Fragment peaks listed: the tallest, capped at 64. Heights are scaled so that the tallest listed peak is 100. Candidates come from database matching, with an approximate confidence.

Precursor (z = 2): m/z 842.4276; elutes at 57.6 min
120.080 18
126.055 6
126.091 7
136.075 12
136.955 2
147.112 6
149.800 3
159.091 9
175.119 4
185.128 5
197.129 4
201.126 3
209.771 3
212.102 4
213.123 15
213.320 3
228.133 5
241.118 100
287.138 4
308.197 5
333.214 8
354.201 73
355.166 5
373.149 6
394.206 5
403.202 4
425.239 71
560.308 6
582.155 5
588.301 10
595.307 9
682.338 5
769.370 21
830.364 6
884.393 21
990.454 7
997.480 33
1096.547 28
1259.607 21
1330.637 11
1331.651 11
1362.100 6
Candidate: (+26.02)-VDIAYVIDSSFDSVK
Estimated confidence: 90%
Alternative assignments: -
Mods: an acetaldehyde adduct on the N-terminus | Monoisotopic mass: 1682.8403 Da | Error: +0.2 ppm | Explained intensity: 84% | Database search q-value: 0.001 | Protein's organism: Drosophila melanogaster | Neutral mass: 1682.841 Da
Annotated peaks: 120.08: imm F, 126.09: b1, 136.08: imm Y, 147.11: y1, 185.13: IA internal, 213.12: a2, 241.12: b2, 333.21: y3, 354.20: b3, 425.24: b4, 560.31: a5, 588.30: b5, 595.31: y5, 682.34: y6, 769.37: y7, 884.39: y8, 997.48: y9, 1096.55: y10, 1259.61: y11, 1330.64: y12, 1331.65: y12 isotope

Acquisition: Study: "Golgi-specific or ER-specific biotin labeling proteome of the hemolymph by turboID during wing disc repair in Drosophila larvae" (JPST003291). The sample material stems from Drosophila melanogaster. Experimental condition: material: larval hemolymph; genotype: fat body Mgat2-V5-TurboID (Golgi-targeted); treatment: wing disc ablation. Digestion: trypsin. Instrument used: Q Exactive. Fragmentation used: HCD.